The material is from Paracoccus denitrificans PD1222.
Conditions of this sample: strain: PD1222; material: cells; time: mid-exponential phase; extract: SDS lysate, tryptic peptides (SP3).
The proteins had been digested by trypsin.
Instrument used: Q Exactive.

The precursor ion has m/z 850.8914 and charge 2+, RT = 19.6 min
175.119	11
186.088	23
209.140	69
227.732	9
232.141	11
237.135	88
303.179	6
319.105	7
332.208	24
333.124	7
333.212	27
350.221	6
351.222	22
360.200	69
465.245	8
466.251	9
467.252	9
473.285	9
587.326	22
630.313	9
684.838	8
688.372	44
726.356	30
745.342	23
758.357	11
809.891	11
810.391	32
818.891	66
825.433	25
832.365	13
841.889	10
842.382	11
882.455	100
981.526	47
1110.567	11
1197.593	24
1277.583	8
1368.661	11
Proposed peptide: GQM(ox)GNSEVGHTNIGAGR
Confidence in the match: very high
Chemical formula: C66H109N25O26S; Theoretical neutral mass: 1699.7696 Da; Precursor error: -0.8 ppm; Cleavages seen: 14 of 16; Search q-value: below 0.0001; Protein match: 2,3-bisphosphoglycerate-independent phosphoglycerate mutase (gpmI, A1B4Z9); Location: 58-74; Species: Paracoccus denitrificans
Peaks accounted for: 175.119: y1, 232.141: y2, 303.179: y3, 360.200: y4, 473.285: y5, 587.326: y6, 688.372: y7, 825.433: y8, 882.455: y9, 981.526: y10, 1110.567: y11, 1197.593: y12, 1368.661: y14, 684.838: y14 2+, 758.357: y15 2+, 186.088: b2, 333.124: b3, 726.356: y15-CH4SO 2+, 1277.583: b13-CH4SO, 818.891: precursor-CH4SO 2+, 841.889: precursor-H2O 2+, 842.382: precursor-NH3 2+, 319.105: internal M(ox)GN